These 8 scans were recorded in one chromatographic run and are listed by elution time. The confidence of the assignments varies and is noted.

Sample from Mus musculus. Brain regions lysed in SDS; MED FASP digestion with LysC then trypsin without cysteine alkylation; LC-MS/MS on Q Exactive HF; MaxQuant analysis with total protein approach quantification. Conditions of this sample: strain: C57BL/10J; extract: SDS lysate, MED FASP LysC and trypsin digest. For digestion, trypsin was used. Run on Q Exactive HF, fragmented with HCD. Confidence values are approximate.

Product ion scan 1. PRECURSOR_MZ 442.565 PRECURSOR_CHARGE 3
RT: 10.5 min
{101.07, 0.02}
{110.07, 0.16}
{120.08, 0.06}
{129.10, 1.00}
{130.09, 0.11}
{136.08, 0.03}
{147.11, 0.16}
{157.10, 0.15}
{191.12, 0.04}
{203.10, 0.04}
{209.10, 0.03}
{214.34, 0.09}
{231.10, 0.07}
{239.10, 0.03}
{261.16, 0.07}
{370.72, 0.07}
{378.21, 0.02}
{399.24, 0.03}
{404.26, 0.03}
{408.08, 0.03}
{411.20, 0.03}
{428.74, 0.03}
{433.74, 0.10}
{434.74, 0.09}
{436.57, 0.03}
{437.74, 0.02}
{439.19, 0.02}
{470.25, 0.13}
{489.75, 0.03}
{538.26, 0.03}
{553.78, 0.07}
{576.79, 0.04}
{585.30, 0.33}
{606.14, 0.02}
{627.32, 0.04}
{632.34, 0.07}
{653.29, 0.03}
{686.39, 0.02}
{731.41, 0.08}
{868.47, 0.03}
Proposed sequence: GVTEAHVDQKNK
Confidence in the match: firm
Organism: Mus musculus
Order not fixed by the main ion series: G1-V2, T3-E4, D8-K10
Interpreted peaks:
imm(Q): 101.07
imm(H): 110.07
a2: 129.10
y1-17: 130.09
y1: 147.11
b2: 157.10
int TE-28: 203.10
int AH: 209.10
int TE: 231.10
y2: 261.16
y7(2+): 434.74
int TEAH: 439.19
y8(2+): 470.25
y10(2+): 585.30
y5: 632.34
y6: 731.41
y7: 868.47

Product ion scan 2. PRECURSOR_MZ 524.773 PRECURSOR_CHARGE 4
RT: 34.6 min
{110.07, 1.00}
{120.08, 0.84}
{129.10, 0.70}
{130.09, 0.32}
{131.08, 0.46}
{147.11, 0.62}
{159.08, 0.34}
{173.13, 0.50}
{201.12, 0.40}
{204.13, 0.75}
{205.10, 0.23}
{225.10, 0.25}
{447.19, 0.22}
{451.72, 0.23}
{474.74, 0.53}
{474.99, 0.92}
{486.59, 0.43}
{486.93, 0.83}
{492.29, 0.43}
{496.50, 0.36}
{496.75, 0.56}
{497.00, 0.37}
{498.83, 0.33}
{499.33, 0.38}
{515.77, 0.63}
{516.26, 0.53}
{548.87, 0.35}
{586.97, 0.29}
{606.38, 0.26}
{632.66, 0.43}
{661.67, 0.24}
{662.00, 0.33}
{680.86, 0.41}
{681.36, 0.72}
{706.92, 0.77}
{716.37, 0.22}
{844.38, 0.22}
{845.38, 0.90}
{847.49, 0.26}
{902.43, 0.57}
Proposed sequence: LSHDNTGARYLHLAREDK
Confidence in the match: tentative
Interpreted peaks:
imm(H): 110.07
y1-18: 129.10
y1-17: 130.09
y1: 147.11
a2: 173.13
b2: 201.12
y16(4+): 474.74
y16(4+) isotope: 474.99
y17(4+): 496.50
y17(4+) isotope: 496.75
y17(4+) 2nd isotope: 497.00
y15(3+): 586.97
y16(3+): 632.66
y17(3+): 661.67
y17(3+) isotope: 662.00

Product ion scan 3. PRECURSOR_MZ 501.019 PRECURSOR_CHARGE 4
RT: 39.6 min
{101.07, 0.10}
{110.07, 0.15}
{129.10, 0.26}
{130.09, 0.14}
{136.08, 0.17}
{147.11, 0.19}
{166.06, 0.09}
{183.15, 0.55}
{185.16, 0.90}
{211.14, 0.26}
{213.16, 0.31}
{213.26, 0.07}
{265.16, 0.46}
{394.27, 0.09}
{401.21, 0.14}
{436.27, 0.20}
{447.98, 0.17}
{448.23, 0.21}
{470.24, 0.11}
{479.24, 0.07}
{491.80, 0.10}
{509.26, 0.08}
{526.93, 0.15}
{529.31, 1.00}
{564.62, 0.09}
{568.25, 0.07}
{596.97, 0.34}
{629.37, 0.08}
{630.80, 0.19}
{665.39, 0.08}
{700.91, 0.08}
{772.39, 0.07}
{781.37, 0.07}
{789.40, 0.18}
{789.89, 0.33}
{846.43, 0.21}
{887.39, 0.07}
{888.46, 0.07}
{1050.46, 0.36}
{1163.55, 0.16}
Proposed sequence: VIPLYGRGSTGQQDPREK
Confidence in the match: good
Organism: Mus musculus
Order not fixed by the main ion series: V1-I2, Y5-T10, G11-Q12, Q13-D14, P15-E17
Interpreted peaks:
imm(Q): 101.07
y1-18: 129.10
y1-17: 130.09
imm(Y): 136.08
y1: 147.11
int IP-28: 183.15
a2: 185.16
int IP: 211.14
b2: 213.16
y4(2+): 265.16
y16(4+): 447.98
y16(4+) isotope: 448.23
y8-18(2+): 470.24
y8(2+): 479.24
y14(3+): 526.93
y4: 529.31
y15(3+): 564.62
y16(3+): 596.97
y6: 772.39
y14-17(2+): 781.37
y14(2+): 789.89
y15(2+): 846.43

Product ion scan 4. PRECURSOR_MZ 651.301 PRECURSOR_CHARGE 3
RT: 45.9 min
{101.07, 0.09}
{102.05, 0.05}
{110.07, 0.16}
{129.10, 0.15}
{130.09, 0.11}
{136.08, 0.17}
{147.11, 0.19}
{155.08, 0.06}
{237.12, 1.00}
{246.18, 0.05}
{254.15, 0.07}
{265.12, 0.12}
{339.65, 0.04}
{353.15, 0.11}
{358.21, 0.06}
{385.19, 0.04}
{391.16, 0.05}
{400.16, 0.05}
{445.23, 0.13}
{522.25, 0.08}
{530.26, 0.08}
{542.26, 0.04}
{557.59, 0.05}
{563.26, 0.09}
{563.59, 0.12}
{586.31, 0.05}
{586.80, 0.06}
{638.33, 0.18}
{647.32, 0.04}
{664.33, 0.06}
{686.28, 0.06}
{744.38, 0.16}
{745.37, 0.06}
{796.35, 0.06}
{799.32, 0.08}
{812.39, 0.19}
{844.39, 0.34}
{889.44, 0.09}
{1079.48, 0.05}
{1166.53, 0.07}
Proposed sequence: TYPGVMHSSCPQEM(ox)AAVK
Confidence in the match: good
Organism: Mus musculus
Order not fixed by the main ion series: T1-Y2, P3-H7, S9-C10, P11-Q12, E13-A16
Interpreted peaks:
imm(Q): 101.07
imm(E): 102.05
imm(H): 110.07
y1-18: 129.10
y1-17: 130.09
imm(Y): 136.08
y1: 147.11
int PG: 155.08
a2: 237.12
y2: 246.18
int PGV: 254.15
b2: 265.12
int PGVM: 385.19
y8(2+): 445.23
int PGVMH: 522.25
y16(3+): 563.26
y16(3+) isotope: 563.59
y6: 664.33
y16-64(2+): 812.39
y16(2+): 844.39
y8: 889.44
y10: 1079.48
y11: 1166.53

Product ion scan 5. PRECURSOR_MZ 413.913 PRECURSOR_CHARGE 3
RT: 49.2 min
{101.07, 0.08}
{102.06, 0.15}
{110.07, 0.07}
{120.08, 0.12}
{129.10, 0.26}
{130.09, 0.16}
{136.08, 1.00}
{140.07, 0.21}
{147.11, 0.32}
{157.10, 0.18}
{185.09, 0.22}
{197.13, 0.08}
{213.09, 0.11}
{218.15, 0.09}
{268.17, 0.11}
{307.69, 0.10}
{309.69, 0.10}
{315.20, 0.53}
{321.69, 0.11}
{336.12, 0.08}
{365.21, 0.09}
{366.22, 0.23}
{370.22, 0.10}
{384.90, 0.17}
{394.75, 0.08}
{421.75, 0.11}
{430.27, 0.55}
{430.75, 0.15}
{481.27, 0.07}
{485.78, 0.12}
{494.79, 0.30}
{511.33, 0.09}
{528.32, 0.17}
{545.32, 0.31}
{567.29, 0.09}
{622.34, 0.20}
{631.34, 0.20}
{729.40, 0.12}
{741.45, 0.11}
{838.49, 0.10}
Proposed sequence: SPIRFQPVPAK
Confidence in the match: firm
Organism: Mus musculus
Order not fixed by the main ion series: I3-Q6, P7-V8
Interpreted peaks:
imm(Q): 101.07
imm(F): 120.08
y1-18: 129.10
y1-17: 130.09
y1: 147.11
a2: 157.10
b2: 185.09
y2: 218.15
int VPA: 268.17
y3: 315.20
b6(2+): 365.21
y10(3+): 384.90
y5: 511.33
y9(2+): 528.32
int IRFQ: 545.32
b6: 729.40

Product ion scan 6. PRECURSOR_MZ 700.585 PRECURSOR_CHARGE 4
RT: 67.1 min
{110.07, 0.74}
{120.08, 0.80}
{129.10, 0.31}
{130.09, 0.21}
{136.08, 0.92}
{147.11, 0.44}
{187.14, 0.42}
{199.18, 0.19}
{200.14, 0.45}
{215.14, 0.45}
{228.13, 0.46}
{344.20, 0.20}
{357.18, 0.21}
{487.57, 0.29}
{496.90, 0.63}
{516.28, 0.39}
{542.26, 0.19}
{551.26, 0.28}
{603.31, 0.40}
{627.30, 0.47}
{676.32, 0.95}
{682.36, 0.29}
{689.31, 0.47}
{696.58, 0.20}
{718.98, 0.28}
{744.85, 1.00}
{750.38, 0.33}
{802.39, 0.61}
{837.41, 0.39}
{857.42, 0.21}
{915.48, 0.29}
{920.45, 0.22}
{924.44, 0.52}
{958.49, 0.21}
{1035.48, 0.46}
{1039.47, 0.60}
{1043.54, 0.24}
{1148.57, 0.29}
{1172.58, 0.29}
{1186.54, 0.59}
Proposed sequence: ESIRRGHDDLGDHYLDCGDLSNALK
Confidence in the match: good
Organism: Mus musculus
Order not fixed by the main ion series: E1-D12, C17-D19, L20-L24
Interpreted peaks:
imm(H): 110.07
y1-18: 129.10
y1-17: 130.09
imm(Y): 136.08
y1: 147.11
b13(3+): 496.90
b14(3+): 551.26
b16(3+): 627.30
b12(2+): 676.32
b6-17: 682.36
b19(3+): 718.98
b13(2+): 744.85
y9: 920.45
y10: 1035.48
y11: 1148.57
Likely also present: LTFDSSFSPNTGK, 2+, precursor 700.84. Ions: b2 215.14, y5 516.28, y6 603.31, y7 750.38, y8 837.41, y9 924.44, y10 1039.47, y11 1186.54

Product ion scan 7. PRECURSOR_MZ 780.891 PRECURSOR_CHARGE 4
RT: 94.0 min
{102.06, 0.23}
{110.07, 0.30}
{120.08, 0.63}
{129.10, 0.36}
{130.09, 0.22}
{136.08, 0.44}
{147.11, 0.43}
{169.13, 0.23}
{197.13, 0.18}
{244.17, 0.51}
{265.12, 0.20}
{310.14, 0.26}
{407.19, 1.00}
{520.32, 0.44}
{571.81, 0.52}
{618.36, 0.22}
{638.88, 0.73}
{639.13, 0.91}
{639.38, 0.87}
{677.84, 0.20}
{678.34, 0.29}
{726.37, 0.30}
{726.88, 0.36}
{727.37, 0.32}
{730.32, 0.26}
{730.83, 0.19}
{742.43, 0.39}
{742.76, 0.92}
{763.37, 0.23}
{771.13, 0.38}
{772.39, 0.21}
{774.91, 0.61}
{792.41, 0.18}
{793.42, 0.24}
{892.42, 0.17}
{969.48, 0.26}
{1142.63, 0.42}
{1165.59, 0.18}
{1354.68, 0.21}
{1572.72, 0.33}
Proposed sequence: EYDPVEARQGQDAIPPPDPGEQIFNLPK
Confidence in the match: good
Organism: Mus musculus
Order not fixed by the main ion series: E1-A13, P17-D18, P19-I23, F24-L26
Interpreted peaks:
a1: 102.06
imm(F): 120.08
y1-18: 129.10
y1-17: 130.09
imm(Y): 136.08
y1: 147.11
y2: 244.17
a2: 265.12
int PPD: 310.14
int PPPD: 407.19
y10(2+): 571.81
y5: 618.36
y12(2+): 677.84
y12(2+) isotope: 678.34
y13(2+): 726.37
y13(2+) isotope: 726.88
b13(2+): 730.32
y14(2+): 774.91
y10: 1142.63
y12: 1354.68
b14: 1572.72

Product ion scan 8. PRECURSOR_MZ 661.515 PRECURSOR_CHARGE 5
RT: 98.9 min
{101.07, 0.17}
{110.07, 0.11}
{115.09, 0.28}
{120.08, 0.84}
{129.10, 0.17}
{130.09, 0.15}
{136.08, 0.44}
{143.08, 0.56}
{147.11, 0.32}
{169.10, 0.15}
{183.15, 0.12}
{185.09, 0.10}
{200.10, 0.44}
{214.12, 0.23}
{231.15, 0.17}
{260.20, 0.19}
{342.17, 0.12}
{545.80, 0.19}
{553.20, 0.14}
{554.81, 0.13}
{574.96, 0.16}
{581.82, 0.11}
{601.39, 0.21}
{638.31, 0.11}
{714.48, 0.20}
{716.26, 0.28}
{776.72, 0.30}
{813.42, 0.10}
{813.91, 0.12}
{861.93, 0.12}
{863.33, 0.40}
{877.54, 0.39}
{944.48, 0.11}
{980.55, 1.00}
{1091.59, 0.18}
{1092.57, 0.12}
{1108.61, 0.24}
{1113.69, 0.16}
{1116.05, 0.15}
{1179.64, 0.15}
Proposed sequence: HGAGDDYFIPSQEFLEAERMHSLSYYLK
Confidence in the match: good
Organism: Mus musculus
Order not fixed by the main ion series: H1-D6, S11-L15, E16-Y26
Interpreted peaks:
imm(Q): 101.07
imm(H): 110.07
imm(F): 120.08
y1-18: 129.10
y1-17: 130.09
imm(Y): 136.08
y1: 147.11
y2: 260.20
b6: 553.20
b7: 716.26
y19(3+): 776.72
y13(2+): 813.91
y14-17(2+): 861.93
b8: 863.33
y18(2+): 1116.05
Likely also present: AAAQCYIDLIIK, 2+, precursor 661.37. Ions: b2 143.08, b3 214.12, y5 601.39, y7 877.54, y8 980.55, y9 1108.61, y10 1179.64